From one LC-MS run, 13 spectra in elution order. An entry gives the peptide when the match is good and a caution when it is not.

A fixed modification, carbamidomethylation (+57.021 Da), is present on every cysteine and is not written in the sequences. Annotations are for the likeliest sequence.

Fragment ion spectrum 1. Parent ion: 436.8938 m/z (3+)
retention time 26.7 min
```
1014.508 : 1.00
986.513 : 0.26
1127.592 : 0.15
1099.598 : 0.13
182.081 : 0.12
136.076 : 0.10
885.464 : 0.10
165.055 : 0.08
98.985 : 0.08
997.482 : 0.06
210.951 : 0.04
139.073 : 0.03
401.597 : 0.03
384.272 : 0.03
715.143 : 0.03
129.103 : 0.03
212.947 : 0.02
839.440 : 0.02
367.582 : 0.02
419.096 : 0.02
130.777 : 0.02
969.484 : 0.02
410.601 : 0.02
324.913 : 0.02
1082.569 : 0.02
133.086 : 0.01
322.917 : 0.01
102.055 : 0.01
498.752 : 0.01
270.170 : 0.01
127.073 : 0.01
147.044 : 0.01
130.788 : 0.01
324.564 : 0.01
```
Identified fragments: 182.08 [y(1) +Y], 885.46 [b(7)], 1014.51 [b(8) +E], 1127.59 [b(9) +I], 997.48 [b(8)-NH3], 498.75 [b(8)-H2O++], 986.51 [a(8)], 1099.60 [a(9)], 102.06 [E immonium], 136.08 [Y immonium]
Suggested sequence: RKRDNTNEIY
Certainty: fairly high, 90%
Alternative assignments: none
Elemental formula: C54H89N19O19; Intensity explained: 77%

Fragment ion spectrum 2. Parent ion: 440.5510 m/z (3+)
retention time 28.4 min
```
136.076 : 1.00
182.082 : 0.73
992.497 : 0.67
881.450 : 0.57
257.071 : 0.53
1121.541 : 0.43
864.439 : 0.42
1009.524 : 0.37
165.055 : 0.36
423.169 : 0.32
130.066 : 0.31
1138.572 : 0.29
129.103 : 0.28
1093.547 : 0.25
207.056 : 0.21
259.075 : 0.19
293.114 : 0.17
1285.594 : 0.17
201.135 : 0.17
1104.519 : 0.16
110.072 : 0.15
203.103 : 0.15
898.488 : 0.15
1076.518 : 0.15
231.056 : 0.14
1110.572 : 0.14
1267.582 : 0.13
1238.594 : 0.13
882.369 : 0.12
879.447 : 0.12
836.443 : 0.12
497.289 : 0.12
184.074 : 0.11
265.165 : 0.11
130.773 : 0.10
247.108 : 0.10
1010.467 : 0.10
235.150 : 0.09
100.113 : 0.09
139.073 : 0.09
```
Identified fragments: 182.08 [y(1) +Y], 129.10 [b(2)++ +KK], 1009.52 [b(8)], 1138.57 [b(9) +E], 293.11 [y(2)-H2O], 497.29 [b(4)-NH3], 864.44 [b(7)-NH3], 992.50 [b(8)-NH3], 1121.54 [b(9)-NH3], 1110.57 [a(9)], 110.07 [H immonium], 136.08 [Y immonium]
Suggested sequence: KKAWTEHQEY
Certainty: fairly high, 90%
Alternative assignments: none
Elemental formula: C60H86N16O18; Intensity explained: 48%

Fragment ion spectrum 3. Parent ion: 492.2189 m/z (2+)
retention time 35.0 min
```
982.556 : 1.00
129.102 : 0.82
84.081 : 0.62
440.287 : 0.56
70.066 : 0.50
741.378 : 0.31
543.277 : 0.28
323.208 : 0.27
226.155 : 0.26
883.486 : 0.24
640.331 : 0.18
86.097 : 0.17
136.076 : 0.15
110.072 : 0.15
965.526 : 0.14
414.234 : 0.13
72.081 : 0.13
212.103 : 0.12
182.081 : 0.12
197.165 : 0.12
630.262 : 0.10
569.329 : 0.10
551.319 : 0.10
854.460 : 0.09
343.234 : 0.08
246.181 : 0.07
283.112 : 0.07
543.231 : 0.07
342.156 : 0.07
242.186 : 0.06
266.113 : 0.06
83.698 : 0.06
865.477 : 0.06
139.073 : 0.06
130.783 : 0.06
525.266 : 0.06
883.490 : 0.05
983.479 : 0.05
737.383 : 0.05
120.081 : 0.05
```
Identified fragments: 342.16 [y(2) +HW], 543.23 [y(4) +SN], 630.26 [y(5) +S], 212.10 [b(2) +NP], 266.11 [b(3)-NH3], 70.07 [P immonium], 110.07 [H immonium]
Suggested sequence: NPAASSNHW
Certainty: fairly high, 90%
Alternative assignments: none
Elemental formula: C42H58N14O14; Intensity explained: 14%
Another precursor seems to contribute: KIGDEPPKV, 2+, precursor 491.78. Ions: 242.19 [b(2)], 246.18 [y(2)], 343.23 [y(3)], 414.23 [b(4)], 440.29 [y(4)], 543.28 [b(5)], 569.33 [y(5)], 640.33 [b(6)], 737.38 [b(7)], 741.38 [y(7)], 854.46 [y(8)], 865.48 [b(8)]

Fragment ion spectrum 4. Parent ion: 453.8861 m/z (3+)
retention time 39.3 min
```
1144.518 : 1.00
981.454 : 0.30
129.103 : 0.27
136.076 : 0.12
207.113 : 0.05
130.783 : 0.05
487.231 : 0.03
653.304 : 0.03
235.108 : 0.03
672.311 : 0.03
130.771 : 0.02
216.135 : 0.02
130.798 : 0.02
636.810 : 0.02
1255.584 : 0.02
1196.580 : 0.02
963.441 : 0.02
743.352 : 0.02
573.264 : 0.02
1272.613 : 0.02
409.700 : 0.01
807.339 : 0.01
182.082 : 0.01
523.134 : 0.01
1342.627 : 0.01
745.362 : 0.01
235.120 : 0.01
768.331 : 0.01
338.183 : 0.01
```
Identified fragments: 182.08 [y(1) +Y], 338.18 [y(2) +R], 653.30 [y(4) +WE], 768.33 [y(5) +D], 981.45 [y(7) +GR], 1144.52 [y(8) +Y], 1272.61 [y(9) +K], 636.81 [y(9)++], 216.14 [b(2) +SK], 963.44 [y(7)-H2O], 1255.58 [y(9)-NH3], 136.08 [Y immonium]
Suggested sequence: SKYGRDWERY
Certainty: high, 99%
Alternative assignments: none
Elemental formula: C61H86N18O18; Intensity explained: 72%

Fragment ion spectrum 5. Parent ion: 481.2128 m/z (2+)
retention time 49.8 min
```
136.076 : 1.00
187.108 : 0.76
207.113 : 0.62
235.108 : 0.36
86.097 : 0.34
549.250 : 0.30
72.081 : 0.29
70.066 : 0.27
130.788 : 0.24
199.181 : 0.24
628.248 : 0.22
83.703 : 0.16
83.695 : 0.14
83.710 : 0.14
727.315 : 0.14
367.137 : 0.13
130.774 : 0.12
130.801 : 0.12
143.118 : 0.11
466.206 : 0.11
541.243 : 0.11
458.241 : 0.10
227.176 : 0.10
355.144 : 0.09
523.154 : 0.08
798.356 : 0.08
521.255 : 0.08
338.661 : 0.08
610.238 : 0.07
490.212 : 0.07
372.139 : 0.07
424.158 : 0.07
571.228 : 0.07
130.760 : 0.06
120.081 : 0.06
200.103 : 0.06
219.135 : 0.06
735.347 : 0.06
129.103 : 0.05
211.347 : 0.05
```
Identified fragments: 571.23 [y(5)], 628.25 [y(6) +G], 727.32 [y(7) +V], 798.36 [y(8) +A], 235.11 [b(2) +YA], 610.24 [y(6)-H2O], 207.11 [a(2)], 367.14 [internal GGHD], 72.08 [V immonium], 136.08 [Y immonium]
Suggested sequence: YAVGGHDGW
Certainty: high, 99%
Alternative assignments: none
Elemental formula: C44H56N12O13; Intensity explained: 41%

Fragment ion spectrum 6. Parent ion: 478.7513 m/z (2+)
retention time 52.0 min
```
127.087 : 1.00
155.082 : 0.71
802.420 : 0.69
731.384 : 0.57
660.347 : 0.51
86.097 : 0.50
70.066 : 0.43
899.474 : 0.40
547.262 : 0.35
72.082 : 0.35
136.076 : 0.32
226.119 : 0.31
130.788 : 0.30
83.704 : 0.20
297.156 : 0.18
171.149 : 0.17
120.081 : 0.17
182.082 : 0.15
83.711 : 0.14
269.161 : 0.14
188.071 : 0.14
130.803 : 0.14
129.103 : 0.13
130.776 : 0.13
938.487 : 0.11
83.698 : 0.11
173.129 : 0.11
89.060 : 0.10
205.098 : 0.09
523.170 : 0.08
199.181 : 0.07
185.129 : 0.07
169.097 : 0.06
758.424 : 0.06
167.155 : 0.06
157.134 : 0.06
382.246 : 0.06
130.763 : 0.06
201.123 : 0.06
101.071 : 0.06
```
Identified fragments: 205.10 [y(1) +W], 547.26 [y(4) +REG], 660.35 [y(5) +I], 731.38 [y(6) +A], 802.42 [y(7) +A], 899.47 [y(8) +P], 155.08 [b(2) +GP], 226.12 [b(3) +A], 297.16 [b(4) +A], 127.09 [a(2)], 269.16 [a(4)], 157.13 [internal AI-CO], 169.10 [internal PA], 185.13 [internal AI], 70.07 [P immonium], 86.10 [L/I immonium]
Suggested sequence: GPAAIREGW
Certainty: high, 99%
Alternative assignments: none
Elemental formula: C43H65N13O12; Intensity explained: 65%

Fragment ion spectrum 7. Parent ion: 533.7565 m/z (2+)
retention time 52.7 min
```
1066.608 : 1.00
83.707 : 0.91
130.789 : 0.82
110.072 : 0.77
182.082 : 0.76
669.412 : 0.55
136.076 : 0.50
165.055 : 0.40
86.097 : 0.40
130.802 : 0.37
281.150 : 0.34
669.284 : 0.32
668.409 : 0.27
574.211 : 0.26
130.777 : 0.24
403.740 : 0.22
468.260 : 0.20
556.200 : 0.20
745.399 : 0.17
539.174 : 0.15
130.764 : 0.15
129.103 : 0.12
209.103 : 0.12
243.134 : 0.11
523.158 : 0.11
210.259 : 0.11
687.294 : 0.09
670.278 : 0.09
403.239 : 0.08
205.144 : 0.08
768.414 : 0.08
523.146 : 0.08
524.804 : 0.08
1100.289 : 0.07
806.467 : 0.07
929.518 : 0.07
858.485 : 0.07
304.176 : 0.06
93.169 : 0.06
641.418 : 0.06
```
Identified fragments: 182.08 [y(1) +Y], 281.15 [y(2) +V], 574.21 [b(5)], 687.29 [b(6) +I], 556.20 [b(5)-H2O], 669.28 [b(6)-H2O], 670.28 [b(6)-NH3], 86.10 [L/I immonium], 136.08 [Y immonium]
Suggested sequence: ETDNNIVVY
Certainty: fairly high, 95%
Alternative assignments: none
Elemental formula: C46H71N11O18; Intensity explained: 28%

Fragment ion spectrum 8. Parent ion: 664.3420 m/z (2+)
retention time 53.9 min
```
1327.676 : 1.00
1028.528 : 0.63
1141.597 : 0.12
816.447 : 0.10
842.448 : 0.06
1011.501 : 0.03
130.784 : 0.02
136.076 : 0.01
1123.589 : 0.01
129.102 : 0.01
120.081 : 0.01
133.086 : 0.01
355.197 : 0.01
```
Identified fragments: 816.45 [y(6)], 1028.53 [y(8) +PD], 1123.59 [b(10)], 1011.50 [y(8)-NH3], 1327.68 [parent]
Suggested sequence: LADPDEVARRW
Certainty: fairly high, 90%
Alternative assignments: none
Elemental formula: C58H90N18O18; Intensity explained: 87%

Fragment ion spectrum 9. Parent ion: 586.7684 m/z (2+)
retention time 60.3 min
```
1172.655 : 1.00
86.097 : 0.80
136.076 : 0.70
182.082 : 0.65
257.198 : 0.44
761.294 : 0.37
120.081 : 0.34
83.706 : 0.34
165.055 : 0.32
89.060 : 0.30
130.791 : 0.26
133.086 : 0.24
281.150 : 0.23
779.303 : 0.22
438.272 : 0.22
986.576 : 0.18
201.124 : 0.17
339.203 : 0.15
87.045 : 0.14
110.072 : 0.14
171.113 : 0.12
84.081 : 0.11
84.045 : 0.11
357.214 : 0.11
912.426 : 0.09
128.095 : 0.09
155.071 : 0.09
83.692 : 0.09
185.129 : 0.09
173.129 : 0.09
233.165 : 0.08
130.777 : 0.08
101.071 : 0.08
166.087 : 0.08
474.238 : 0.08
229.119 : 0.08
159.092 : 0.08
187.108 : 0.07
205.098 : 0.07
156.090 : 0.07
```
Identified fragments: 182.08 [y(1) +Y], 281.15 [y(2) +V], 779.30 [b(6)], 761.29 [b(6)-H2O], 84.05 [E-H2O immonium], 86.10 [L/I immonium], 136.08 [Y immonium], 159.09 [W immonium]
Suggested sequence: WTEM(ox)NTIVY
Certainty: fairly high, 90%
Alternative assignments: none
Elemental formula: C53H77N11O17S; Intensity explained: 35%

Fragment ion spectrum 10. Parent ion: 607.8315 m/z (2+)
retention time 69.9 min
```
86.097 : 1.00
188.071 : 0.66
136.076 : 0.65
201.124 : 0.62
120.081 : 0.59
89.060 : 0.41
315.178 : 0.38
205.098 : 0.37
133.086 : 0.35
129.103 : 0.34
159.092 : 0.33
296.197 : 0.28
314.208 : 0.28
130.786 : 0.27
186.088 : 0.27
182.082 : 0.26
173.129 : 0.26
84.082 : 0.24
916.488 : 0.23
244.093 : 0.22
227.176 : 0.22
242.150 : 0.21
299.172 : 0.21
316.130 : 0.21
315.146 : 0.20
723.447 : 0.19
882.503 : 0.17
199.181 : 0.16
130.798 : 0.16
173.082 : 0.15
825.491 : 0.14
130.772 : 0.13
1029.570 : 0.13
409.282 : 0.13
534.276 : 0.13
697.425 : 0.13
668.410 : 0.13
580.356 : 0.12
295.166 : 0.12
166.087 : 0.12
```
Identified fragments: 205.10 [y(1) +W], 916.49 [y(7)], 1029.57 [y(8) +L], 186.09 [b(2) +NA], 299.17 [b(3) +L], 668.41 [b(6) +KLQ], 882.50 [b(8) +VD], 315.15 [y(2)-H2O], 316.13 [y(2)-NH3], 84.08 [K-NH3 immonium], 86.10 [L/I immonium], 159.09 [W immonium]
Suggested sequence: NALKLQVDQW
Certainty: high, 99%
Alternative assignments: none
Elemental formula: C55H87N15O16; Intensity explained: 31%

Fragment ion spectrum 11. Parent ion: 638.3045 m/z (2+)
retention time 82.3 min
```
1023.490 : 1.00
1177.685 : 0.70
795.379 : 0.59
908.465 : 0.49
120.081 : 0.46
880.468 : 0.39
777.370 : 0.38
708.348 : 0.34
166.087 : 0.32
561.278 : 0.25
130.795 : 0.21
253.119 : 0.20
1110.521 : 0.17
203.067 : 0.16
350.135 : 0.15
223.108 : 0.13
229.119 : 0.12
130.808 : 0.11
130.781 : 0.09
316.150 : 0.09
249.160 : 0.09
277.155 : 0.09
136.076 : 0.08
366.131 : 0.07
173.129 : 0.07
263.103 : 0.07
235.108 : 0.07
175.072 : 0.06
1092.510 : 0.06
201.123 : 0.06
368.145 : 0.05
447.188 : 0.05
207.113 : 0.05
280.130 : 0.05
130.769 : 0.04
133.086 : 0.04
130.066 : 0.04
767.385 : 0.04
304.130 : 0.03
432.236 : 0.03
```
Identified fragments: 166.09 [y(1) +F], 253.12 [y(2) +S], 368.15 [y(3) +D], 432.24 [b(3) +RQF], 561.28 [b(4) +E], 708.35 [b(5) +F], 795.38 [b(6) +S], 908.47 [b(7) +I], 1023.49 [b(8) +D], 1110.52 [b(9) +S], 235.11 [y(2)-H2O], 350.14 [y(3)-H2O], 777.37 [b(6)-H2O], 1092.51 [b(9)-H2O], 767.39 [a(6)], 880.47 [a(7)], 173.13 [internal SI-CO], 175.07 [internal DS-CO], 201.12 [internal SI], 203.07 [internal DS], 229.12 [internal ID], 316.15 [internal SID], 120.08 [F immonium]
Suggested sequence: RQFEFSIDSF
Certainty: high, 99%
Alternative assignments: none
Elemental formula: C59H82N14O18; Intensity explained: 74%

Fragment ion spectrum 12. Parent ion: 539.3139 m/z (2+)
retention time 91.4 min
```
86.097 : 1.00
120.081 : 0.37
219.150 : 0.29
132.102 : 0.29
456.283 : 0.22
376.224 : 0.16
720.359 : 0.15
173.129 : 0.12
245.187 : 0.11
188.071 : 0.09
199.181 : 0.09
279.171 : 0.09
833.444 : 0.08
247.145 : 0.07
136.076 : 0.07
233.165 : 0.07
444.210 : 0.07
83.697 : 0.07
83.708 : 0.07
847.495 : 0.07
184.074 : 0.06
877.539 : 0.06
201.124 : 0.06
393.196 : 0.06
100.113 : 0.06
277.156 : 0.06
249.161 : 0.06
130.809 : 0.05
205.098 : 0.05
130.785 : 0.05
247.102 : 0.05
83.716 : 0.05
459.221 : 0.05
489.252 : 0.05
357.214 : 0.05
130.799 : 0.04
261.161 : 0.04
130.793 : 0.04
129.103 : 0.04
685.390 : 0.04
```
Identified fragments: 132.10 [y(1) +L], 245.19 [y(2) +L], 277.16 [b(2) +YL], 720.36 [b(6)], 833.44 [b(7) +I], 249.16 [a(2)], 444.21 [internal TQVD], 86.10 [L/I immonium], 136.08 [Y immonium]
Suggested sequence: YLTQVDILL
Certainty: medium, 70%
Alternative assignments: YLSQLDLII (very low, 5%)

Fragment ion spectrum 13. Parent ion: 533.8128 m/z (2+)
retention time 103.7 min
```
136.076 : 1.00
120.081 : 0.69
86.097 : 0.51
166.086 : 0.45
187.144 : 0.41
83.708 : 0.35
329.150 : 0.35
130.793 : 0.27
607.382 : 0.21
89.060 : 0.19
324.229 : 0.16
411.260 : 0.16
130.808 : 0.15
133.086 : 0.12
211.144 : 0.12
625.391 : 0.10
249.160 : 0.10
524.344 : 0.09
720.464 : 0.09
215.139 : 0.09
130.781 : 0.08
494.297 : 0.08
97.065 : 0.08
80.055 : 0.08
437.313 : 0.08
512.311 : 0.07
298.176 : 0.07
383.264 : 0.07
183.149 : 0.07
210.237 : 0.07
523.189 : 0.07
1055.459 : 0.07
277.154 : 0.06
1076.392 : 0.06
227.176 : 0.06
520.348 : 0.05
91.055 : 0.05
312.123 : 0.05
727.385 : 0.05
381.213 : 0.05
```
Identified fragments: 166.09 [y(1) +F], 329.15 [y(2) +Y], 215.14 [b(2) +TI], 512.31 [b(5) +SPI], 625.39 [b(6) +I], 381.21 [b(4)-H2O], 494.30 [b(5)-H2O], 607.38 [b(6)-H2O], 720.46 [b(7)-H2O], 187.14 [a(2)], 183.15 [internal PI-CO], 211.14 [internal PI], 227.18 [internal II], 249.16 [internal LY-CO], 277.15 [internal LY], 298.18 [internal ISP], 324.23 [internal PII], 411.26 [internal ISPI], 437.31 [internal PIIL], 86.10 [L/I immonium], 120.08 [F immonium], 136.08 [Y immonium]
Suggested sequence: TISPIILYF
Certainty: high, 99%
Alternative assignments: none
Elemental formula: C54H83N9O13; Intensity explained: 72%

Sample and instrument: Sample origin: Homo sapiens. The study profiles MHC class I-presented peptides of human induced pluripotent stem cells to find pluripotency-associated peptides that could serve as shared tumor-specific antigens. Three iPSC lines were analysed either untreated or after interferon gamma treatment to raise MHC-I levels, each in two technical injections. Experimental condition: strain: Fibro-iPSC; material: cells; treatment: interferon gamma; dose: 40 ng/mL; time: 72 hours; extract: MHC class I immunoprecipitation (W6/32). Take into account that no protease digestion was applied to these peptides. The mass spectrometer used for acquisition was Q Exactive HF.